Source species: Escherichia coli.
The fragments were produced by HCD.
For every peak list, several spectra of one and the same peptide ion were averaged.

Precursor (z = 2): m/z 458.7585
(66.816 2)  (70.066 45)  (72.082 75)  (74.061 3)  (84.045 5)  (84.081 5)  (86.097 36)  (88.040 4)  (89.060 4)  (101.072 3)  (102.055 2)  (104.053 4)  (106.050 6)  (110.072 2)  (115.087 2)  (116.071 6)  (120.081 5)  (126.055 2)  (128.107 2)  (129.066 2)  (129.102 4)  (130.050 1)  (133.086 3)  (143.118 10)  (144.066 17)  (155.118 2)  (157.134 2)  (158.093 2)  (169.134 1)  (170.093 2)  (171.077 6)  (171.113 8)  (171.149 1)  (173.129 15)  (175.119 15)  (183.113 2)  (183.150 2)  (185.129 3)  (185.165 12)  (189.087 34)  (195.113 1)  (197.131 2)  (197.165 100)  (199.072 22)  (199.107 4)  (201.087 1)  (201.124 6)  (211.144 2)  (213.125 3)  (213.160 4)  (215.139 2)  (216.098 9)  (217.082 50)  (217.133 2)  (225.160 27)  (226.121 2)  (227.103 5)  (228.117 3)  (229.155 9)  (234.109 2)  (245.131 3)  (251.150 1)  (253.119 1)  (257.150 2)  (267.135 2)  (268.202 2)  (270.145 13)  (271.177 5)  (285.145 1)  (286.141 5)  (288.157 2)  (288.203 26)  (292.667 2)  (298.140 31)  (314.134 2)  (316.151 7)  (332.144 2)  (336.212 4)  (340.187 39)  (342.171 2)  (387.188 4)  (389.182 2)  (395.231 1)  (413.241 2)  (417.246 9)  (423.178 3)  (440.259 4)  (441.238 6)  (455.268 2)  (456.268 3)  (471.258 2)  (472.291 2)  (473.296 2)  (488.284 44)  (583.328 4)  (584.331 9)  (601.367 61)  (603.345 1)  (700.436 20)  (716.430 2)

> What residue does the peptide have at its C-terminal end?
Arginine, i.e. R.

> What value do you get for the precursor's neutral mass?
It comes to 915.502 Da, via (m/z − 1.00728) × 2.

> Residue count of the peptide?
8 residues long.

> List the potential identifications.
DTVLAELR - secure

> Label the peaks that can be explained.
{"72.082": "V immonium", "601.367": "y5", "217.082": "b2", "488.284": "y4", "86.097": "L/I immonium", "189.087": "a2", "298.140": "b3-H2O", "288.203": "y2", "199.072": "b2-H2O", "700.436": "y6", "173.129": "int TV-CO", "175.119": "y1", "185.165": "int VL-CO", "417.246": "y3", "316.151": "b3", "201.124": "int TV", "271.177": "y2-NH3", "84.045": "E-H2O immonium", "213.160": "int VL", "88.040": "a1", "74.061": "T immonium", "185.129": "int LA", "158.093": "y1-NH3", "471.258": "y4-NH3", "288.157": "a3", "413.241": "int VLAE", "102.055": "E immonium", "157.134": "int LA-CO", "183.113": "int TV-H2O", "201.087": "int AE"}

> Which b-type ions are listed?
b2 and b3.

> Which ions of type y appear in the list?
y1, y2, y3, y4, y5 and y6.

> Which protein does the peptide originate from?
Large ribosomal subunit protein bL28 (rpmB, P0A7M2), residues 65 to 72.

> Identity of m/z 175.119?
It is y1 at m/z 175.119: the last residue (R), charge 1+.